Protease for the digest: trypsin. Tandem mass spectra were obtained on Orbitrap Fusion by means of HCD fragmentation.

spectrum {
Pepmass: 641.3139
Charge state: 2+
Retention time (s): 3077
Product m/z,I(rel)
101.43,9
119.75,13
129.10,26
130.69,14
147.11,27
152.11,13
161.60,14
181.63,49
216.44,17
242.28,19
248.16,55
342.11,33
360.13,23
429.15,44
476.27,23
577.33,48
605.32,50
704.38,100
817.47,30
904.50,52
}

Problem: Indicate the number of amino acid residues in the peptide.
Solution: Residues: 11.

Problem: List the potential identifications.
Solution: ETM(+15.99)SIVELDTK (0.99)

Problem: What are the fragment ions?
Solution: 129.10 y1-H2O, 147.11 y1, 248.16 y2, 360.13 b3-H2O, 476.27 y4, 605.32 y5, 704.38 y6, 817.47 y7, 904.50 y8